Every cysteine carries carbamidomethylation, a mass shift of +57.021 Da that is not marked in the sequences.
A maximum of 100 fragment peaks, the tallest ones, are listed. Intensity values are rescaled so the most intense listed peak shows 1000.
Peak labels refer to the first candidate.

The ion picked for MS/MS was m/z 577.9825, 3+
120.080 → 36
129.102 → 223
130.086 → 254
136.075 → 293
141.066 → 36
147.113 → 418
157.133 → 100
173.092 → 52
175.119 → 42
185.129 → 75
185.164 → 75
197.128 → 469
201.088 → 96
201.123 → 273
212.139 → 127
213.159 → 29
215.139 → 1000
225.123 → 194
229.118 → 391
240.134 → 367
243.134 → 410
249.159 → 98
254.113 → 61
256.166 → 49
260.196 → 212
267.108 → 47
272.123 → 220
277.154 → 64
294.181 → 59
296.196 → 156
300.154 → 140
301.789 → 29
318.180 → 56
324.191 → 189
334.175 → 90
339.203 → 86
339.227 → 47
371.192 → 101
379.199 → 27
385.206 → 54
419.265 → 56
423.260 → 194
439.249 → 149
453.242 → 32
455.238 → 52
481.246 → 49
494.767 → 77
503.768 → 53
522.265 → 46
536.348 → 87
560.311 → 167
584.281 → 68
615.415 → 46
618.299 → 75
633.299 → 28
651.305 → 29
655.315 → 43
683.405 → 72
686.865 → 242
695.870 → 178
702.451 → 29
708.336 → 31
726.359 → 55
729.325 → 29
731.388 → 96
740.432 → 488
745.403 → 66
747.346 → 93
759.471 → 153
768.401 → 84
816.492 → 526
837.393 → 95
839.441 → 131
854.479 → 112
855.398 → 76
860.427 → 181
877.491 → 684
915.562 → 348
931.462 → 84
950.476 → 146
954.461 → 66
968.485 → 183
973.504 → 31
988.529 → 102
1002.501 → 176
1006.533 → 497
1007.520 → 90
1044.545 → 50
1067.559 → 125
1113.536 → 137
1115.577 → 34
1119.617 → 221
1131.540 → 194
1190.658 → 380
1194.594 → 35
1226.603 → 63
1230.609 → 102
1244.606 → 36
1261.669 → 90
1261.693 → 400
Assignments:
F immonium	120.080
y1-H2O	129.102
y1-NH3	130.086
Y immonium	136.075
y1	147.113
int(AI-CO)	157.133
int(EA-CO)	173.092
int(AI)	185.129
int(LV-CO)	185.164
int(EA)	201.088
int(VE-CO)	201.123
int(LV)	213.159
a2	215.139
b2-H2O	225.123
int(VE)	229.118
b2	243.134
int(IY-CO)	249.159
int(EAA-H2O)	254.113
int(AAI)	256.166
y2	260.196
int(EH)	267.108
int(EAA)	272.123
int(IY)	277.154
int(VEA)	300.154
int(GFI)	318.180
b3-H2O	324.191
int(VEAA)	371.192
int(EAAI)	385.206
y3	423.260
y7++	439.249
int(HGFI)	455.238
int(GFIY)	481.246
y8-H2O++	494.767
y8++	503.768
y4	536.348
y9++	560.311
y5	683.405
y12-H2O++	686.865
y12++	695.870
y6	740.432
y13++	745.403
y7	877.491
y8-H2O	988.529
y8	1006.533
y9	1119.617
y10	1190.658
y11	1261.693
Best match: ELVEAAIEHGFIYIK - very high, 99%
PTMs: none | Monoisotopic mass: 1730.9243 Da | Precursor error: +0.8 ppm | Intensity explained: 62% | Residues the ladder does not order: E1-L2

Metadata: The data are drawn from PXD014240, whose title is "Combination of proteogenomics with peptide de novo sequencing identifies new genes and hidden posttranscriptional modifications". Sampled organism(s): Sordaria macrospora. Sample conditions: strain: R19027 (wild type); genotype: wild type; genome: PRJNA391581; material: mycelium; time: 7 days; medium: BMM liquid medium; method: trypsin digestion, pH 8. The enzyme used for digestion was trypsin.